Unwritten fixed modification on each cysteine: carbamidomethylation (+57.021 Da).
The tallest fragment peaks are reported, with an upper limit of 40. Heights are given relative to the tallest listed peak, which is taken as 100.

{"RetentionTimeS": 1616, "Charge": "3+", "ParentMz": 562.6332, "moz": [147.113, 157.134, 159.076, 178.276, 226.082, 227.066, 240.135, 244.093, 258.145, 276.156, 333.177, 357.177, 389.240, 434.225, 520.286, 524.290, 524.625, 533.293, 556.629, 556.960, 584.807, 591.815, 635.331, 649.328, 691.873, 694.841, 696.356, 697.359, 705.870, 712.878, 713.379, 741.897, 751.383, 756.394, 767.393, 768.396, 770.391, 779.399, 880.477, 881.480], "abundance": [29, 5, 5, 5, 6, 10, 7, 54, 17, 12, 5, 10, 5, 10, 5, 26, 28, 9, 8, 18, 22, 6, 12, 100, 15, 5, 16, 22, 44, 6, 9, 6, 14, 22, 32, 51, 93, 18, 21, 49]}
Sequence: DALRLREANEEIEK (confidence 0.90)
PTMs: none
Share of listed intensity explained: 53%
Bonds covered: 6 of 13
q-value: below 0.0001
Precursor neutral mass: 1684.878 Da
Matched peaks: 147.113 y1, 159.076 a2, 258.145 y2-18, 276.156 y2, 389.240 y3, 520.286 b9^2, 524.290 y13^3, 524.625 y13^3 isotope, 556.629 parent-18^3, 556.960 parent-17^3, 584.807 b10^2, 649.328 b11^2, 697.359 b12-17^2, 705.870 b12^2, 741.897 y12-17^2, 770.391 b13^2
Probable second peptide in the scan: DQIAYVTGEK, 2+, precursor 562.29. Ions: 244.093 b2, 333.177 y3, 357.177 b3, 434.225 y4, 533.293 y5, 696.356 y6, 767.393 y7, 880.477 y8

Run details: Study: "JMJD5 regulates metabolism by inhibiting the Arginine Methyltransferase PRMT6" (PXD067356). Species listed for the study: Homo sapiens and Mus musculus. Conditions of this sample: genotype: JMJD5 catalytically dead mutant. Proteolysis was carried out with trypsin. Instrument = Orbitrap Fusion Lumos; fragmentation = HCD.